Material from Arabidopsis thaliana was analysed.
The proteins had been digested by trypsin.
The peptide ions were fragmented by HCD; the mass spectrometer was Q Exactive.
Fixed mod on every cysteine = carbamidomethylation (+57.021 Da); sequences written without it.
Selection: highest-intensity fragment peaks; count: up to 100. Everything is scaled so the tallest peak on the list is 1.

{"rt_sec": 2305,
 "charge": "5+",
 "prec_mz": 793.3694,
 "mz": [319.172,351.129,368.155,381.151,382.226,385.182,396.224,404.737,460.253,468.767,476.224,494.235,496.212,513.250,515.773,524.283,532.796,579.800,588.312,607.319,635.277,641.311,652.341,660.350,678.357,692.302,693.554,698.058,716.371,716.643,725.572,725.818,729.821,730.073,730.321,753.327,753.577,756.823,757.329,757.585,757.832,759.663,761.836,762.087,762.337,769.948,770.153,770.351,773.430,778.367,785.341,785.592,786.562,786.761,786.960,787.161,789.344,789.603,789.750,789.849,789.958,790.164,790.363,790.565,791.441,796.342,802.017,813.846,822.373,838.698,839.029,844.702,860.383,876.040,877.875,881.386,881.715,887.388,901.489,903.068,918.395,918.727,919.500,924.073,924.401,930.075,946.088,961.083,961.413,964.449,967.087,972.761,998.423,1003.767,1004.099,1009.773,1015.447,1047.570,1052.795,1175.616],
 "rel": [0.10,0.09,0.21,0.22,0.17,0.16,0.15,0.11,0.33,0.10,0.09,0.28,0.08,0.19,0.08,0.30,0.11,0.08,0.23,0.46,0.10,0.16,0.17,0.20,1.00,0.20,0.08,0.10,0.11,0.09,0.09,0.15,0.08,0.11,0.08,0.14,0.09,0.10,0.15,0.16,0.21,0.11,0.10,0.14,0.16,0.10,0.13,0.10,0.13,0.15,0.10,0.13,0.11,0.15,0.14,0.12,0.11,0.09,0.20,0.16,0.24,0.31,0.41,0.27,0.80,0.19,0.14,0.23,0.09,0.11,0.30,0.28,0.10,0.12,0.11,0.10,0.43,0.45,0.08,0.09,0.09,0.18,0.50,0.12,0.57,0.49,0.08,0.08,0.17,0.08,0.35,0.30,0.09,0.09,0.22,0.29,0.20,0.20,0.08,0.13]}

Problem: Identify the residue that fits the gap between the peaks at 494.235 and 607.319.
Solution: The residue mass of leucine or isoleucine (L/I) is 113.084, which matches the gap of 113.084.

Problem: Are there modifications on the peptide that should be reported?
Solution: Yes, the peptide has oxidation on M25.

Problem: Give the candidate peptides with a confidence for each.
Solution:
#1 ENHLLALQQQQQQQQHQQQNENSAM[Oxidation]WHQGHGSR, firm, 99%

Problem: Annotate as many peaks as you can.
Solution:
678.357 b6
791.441 b7
919.500 b8
930.075 y23(3+)
607.319 b5
887.388 y22(3+)
790.363 precursor-NH3(5+) 13C2
460.253 b8(2+)
790.164 precursor-NH3(5+) 13C
524.283 b9(2+)
972.761 y24(3+)
494.235 b4
844.702 y21(3+)
790.565 precursor-NH3(5+) 13C3
789.958 precursor-NH3(5+)
588.312 b10(2+)
813.846 y14(2+)
381.151 b3
757.832 y13(2+) 13C2
1015.447 y25(3+)
692.302 y12(2+)
660.350 b6-H2O
513.250 y5
652.341 b11(2+)
641.311 y6
385.182 internal-QQQ
778.367 y7
757.329 y13(2+) 13C
396.224 b7(2+)
802.017 y20(3+)
773.430 b7-H2O
1175.616 b10
877.875 y15(2+)
716.371 b12(2+)
635.277 y11(2+)
319.172 y3
756.823 y13(2+)
476.224 b4-H2O
716.643 y18(3+)
515.773 b9-NH3(2+)
964.449 y8
579.800 b10-NH3(2+)
901.489 b8-H2O

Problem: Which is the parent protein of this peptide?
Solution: Uncharacterized protein F15D2.27 (F15D2.27, Q9C7R5), residues 732 to 764 (other genes whose proteins hold it: 8).

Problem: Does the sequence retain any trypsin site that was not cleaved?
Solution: There are none.

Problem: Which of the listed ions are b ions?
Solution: b3, b4, b5, b6, b7, b8, b9, b10, b11 and b12.

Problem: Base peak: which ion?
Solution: mz=678.357; ion=b6; description=the first 6 residues (ENHLLA), charge 1+